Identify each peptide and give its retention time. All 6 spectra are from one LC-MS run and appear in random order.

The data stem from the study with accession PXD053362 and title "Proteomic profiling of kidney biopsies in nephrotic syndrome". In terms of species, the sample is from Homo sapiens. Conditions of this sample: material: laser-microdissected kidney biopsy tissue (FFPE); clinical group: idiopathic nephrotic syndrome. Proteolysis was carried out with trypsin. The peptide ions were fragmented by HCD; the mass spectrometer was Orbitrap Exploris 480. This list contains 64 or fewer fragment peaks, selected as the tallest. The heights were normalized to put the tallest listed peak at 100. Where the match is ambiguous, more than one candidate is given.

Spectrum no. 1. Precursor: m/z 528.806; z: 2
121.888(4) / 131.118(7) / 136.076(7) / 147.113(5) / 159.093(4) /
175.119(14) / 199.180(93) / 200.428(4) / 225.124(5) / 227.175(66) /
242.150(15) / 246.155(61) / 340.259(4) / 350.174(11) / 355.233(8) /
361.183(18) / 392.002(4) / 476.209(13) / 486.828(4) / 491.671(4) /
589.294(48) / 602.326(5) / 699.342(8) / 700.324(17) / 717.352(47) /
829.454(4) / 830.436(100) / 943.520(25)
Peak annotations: 175.119 -> y1 | 589.294 -> y5 | 830.436 -> y7 | 943.520 -> y8 | 227.175 -> b2 | 355.233 -> b3 | 199.180 -> a2 | 242.150 -> LQ internal
Candidates, best first:
* LLQIGN(+0.98)ELR (85%)
* LLLDLAENR (10%)
The fragments do not clearly separate these candidates.
Recorded at 54.8 min

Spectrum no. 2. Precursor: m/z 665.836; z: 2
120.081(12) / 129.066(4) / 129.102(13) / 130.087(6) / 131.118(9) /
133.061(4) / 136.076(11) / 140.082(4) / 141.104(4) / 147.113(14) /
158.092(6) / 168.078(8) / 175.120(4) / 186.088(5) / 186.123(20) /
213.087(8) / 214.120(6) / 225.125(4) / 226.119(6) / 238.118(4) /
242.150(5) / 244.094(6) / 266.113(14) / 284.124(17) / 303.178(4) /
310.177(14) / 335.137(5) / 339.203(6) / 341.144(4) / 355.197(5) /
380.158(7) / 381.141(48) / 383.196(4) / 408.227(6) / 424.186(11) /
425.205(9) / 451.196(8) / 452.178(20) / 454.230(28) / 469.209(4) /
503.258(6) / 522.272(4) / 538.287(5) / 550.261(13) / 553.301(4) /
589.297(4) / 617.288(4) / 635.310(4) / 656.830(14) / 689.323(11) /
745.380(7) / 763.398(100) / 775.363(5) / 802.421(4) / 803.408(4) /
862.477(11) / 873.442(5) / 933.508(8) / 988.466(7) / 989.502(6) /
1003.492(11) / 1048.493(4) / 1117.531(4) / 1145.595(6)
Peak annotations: 147.113 -> y1 | 310.177 -> y2 | 425.205 -> y3 | 538.287 -> y4 | 763.398 -> y7 | 862.477 -> y8 | 933.508 -> y9 | 1145.595 -> y11 | 186.088 -> b2 | 469.209 -> b5 | 129.102 -> y1-H2O | 130.087 -> y1-NH3 | 745.380 -> y7-H2O | 168.078 -> b2-H2O | 266.113 -> b3-NH3 | 380.158 -> b4-H2O | 381.141 -> b4-NH3 | 451.196 -> b5-H2O | 452.178 -> b5-NH3 | 550.261 -> b6-H2O | 775.363 -> b9-H2O | 1003.492 -> b11-H2O | 158.092 -> a2 | 656.830 -> prec-H2O^2 | 129.066 -> GA internal | 213.087 -> PD internal | 226.119 -> PGA internal | 242.150 -> GAL internal | 284.124 -> PDA internal | 339.203 -> PGAL internal | 341.144 -> GPDA internal | 383.196 -> PDAV internal | 454.230 -> PGALD internal | 136.076 -> immonium Y
Candidates, best first:
* QGPDAVPGALDYK (99%)
Recorded at 48.2 min

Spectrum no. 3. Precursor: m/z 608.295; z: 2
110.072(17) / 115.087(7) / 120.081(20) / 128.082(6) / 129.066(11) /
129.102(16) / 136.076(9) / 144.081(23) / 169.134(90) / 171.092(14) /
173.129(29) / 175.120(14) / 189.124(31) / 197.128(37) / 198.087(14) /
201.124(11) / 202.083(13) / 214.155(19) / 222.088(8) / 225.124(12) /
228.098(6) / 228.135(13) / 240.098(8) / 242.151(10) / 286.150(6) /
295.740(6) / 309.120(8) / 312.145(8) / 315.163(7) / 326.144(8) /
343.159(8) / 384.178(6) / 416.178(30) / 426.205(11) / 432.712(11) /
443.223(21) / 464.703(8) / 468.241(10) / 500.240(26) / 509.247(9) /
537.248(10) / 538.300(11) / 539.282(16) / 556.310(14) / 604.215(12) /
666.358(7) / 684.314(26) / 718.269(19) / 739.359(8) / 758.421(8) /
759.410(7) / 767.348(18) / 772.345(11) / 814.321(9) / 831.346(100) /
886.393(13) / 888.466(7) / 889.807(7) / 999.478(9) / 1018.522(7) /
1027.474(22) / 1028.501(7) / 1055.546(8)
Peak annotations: 189.124 -> y2 | 228.135 -> b2 | 343.159 -> b3 | 537.248 -> b5 | 684.314 -> b6 | 831.346 -> b7 | 416.178 -> b7^2 | 464.703 -> b8^2 | 1027.474 -> b9 | 767.348 -> b7-CH4SO | 814.321 -> b7-NH3 | 315.163 -> a3 | 509.247 -> a5 | 999.478 -> a9 | 110.072 -> immonium H | 120.081 -> immonium F
Candidates, best first:
* LNDGHFM(+15.99)PVLG (99%)
Recorded at 52.4 min

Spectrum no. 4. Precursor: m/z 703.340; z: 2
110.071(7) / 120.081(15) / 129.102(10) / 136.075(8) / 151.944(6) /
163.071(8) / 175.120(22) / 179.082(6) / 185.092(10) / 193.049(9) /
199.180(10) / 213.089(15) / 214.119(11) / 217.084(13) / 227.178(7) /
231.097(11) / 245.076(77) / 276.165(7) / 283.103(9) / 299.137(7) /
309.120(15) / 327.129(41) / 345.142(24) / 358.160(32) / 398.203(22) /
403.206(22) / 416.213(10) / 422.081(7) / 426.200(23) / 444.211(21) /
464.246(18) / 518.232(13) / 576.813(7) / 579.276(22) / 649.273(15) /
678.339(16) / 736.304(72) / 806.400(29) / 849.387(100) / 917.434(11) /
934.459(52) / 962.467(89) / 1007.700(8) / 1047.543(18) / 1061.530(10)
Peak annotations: 175.120 -> y1 | 403.206 -> y3 | 518.232 -> y4 | 649.273 -> y5 | 736.304 -> y6 | 849.387 -> y7 | 962.467 -> y8 | 1061.530 -> y9 | 231.097 -> b2 | 345.142 -> b3 | 444.211 -> b4 | 213.089 -> b2-H2O | 327.129 -> b3-H2O | 426.200 -> b4-H2O | 416.213 -> a4 | 199.180 -> IL-CO internal | 214.119 -> NV internal | 227.178 -> IL internal
Candidates, best first:
* ETNVILSMDNNR (99%)
Recorded at 50.9 min

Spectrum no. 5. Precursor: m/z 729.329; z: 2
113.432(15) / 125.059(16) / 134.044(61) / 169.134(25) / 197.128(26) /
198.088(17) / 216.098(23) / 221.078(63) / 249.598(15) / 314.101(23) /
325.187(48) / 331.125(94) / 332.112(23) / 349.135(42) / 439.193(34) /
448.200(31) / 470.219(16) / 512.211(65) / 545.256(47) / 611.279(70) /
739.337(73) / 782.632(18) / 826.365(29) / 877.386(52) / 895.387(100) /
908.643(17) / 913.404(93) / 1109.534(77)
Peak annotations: 134.044 -> y1 | 221.078 -> y2 | 349.135 -> y3 | 448.200 -> y4 | 545.256 -> y5 | 512.211 -> b5 | 611.279 -> b6 | 739.337 -> b7 | 826.365 -> b8 | 913.404 -> b9 | 1109.534 -> b11 | 331.125 -> y3-H2O | 332.112 -> y3-NH3 | 895.387 -> b9-H2O | 169.134 -> PV-CO internal | 197.128 -> PV internal | 198.088 -> QS-H2O internal | 216.098 -> QS internal | 325.187 -> PVQ internal
Candidates, best first:
* DTASHVQSSPVQSD (99%)
Recorded at 28.7 min

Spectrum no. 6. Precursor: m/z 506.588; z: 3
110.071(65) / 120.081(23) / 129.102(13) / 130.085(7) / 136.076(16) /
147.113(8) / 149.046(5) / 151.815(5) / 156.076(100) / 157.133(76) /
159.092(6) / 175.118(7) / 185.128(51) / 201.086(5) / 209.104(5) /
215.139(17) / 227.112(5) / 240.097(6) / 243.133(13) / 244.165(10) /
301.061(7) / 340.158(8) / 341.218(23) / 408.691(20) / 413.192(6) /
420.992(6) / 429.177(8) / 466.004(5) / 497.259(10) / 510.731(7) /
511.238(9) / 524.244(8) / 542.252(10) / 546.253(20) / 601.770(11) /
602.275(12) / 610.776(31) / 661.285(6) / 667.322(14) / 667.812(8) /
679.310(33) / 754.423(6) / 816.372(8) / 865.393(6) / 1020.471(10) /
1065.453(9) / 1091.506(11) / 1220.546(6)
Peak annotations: 156.076 -> y1 | 227.112 -> y2 | 429.177 -> y4 | 542.252 -> y5 | 679.310 -> y6 | 340.158 -> y6^2 | 816.372 -> y7 | 408.691 -> y7^2 | 1020.471 -> y9 | 510.731 -> y9^2 | 1091.506 -> y10 | 546.253 -> y10^2 | 1220.546 -> y11 | 610.776 -> y11^2 | 667.322 -> y12^2 | 185.128 -> b2 | 209.104 -> y2-H2O | 524.244 -> y5-H2O | 601.770 -> y11-H2O^2 | 157.133 -> a2 | 201.086 -> EA internal | 215.139 -> IE-CO internal | 243.133 -> IE internal | 413.192 -> AGFH internal | 110.071 -> immonium H | 120.081 -> immonium F | 602.275 -> y11-H2O^2 iso1
Candidates, best first:
* LAIEAGFHHIDSAH (99%)
Recorded at 44.4 min